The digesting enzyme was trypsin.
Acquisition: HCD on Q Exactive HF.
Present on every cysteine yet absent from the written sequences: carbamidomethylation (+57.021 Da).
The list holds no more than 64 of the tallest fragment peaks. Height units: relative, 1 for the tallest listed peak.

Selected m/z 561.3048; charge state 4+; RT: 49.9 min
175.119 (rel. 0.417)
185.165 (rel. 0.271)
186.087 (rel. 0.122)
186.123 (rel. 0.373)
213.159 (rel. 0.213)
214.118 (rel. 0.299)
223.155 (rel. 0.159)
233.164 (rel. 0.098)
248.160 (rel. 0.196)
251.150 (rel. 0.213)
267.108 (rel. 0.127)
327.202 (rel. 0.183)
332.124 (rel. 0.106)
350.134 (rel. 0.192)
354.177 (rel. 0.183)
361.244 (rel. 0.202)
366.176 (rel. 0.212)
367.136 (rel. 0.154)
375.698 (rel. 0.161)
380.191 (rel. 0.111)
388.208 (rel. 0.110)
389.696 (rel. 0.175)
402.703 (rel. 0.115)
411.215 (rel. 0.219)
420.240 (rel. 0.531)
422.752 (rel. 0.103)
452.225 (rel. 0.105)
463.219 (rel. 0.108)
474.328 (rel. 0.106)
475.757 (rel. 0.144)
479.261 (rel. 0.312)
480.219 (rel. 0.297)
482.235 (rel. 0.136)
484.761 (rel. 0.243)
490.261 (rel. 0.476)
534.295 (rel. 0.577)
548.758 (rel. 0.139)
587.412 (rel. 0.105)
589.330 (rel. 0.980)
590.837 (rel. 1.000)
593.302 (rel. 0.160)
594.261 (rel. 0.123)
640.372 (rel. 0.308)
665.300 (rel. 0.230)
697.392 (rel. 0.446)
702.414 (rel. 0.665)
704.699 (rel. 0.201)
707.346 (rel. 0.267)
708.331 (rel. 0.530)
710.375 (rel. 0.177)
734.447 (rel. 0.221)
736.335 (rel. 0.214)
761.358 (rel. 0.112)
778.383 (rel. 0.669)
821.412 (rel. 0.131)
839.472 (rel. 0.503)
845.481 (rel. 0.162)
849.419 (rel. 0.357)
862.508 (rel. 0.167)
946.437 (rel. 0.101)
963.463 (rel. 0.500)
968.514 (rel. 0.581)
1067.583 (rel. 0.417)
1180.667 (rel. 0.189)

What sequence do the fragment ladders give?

The 4+ precursor ion, m/z 561.3048, has neutral mass 2241.190 Da.

We read the y series from the C-terminus, starting from water plus a proton (19.018):
y1 175.119: +156.101 = R
y 490.261: +315.142 = a stretch of undetermined residues
y 589.330: +99.069 = V
y 702.414: +113.084 = L/I
y 839.472: +137.058 = H
y 968.514: +129.042 = E
y 1067.583: +99.069 = V
y 1180.667: +113.084 = L/I
From the last y ion to the intact peptide (MH+): 1061.53 = a stretch of undetermined residues

b ladder, read from the N-terminal end, beginning with a proton (1.007):
b 480.219: +479.212 = a stretch of undetermined residues
b 593.302: +113.083 = L/I
b 707.346: +114.044 = N
b 778.383: +71.037 = A
b 849.419: +71.036 = A
b 963.463: +114.044 = N

b 963.463 plus y 1180.667 differs from the neutral mass plus two protons by 99.07 = V

Reading, N- to C-terminus: {479.212}LNAANVLVEHLV{315.142}R (unresolved stretches are given as masses). Mass does not tell L from I, so L stands for either.

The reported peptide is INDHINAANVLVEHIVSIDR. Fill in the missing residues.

Gap 479.212 -> INDH (479.213)
Gap 315.142 -> SID (315.143)
The peptide's calculated mass is 2241.187 Da.

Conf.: firm, 99%
Assignments: 175.119 y1+ | 185.165 internal VL-CO | 186.087 internal NA | 186.123 internal NV-CO | 213.159 internal VL | 214.118 internal NV | 223.155 internal HI-CO | 251.150 internal HI | 267.108 internal EH | 327.202 internal NVL | 354.177 b6++ | 366.176 internal DHI | 367.136 internal NDH | 380.191 internal EHI | 389.696 b7++ | 420.240 y7++ | 452.225 a4+ | 475.757 y8-H2O++ | 479.261 internal LVEH | 480.219 b4+ | 482.235 b9++ | 484.761 y8++ | 490.261 y4+ | 534.295 y9++ | 589.330 y5+ | 590.837 y10++ | 593.302 b5+ | 640.372 y11++ | 697.392 y12++ | 702.414 y6+ | 707.346 b6+ | 710.375 y19+++ | 761.358 b7-NH3+ | 778.383 b7+ | 839.472 y7+ | 849.419 b8+ | 946.437 b9-NH3+ | 963.463 b9+ | 968.514 y8+ | 1067.583 y9+ | 1180.667 y10+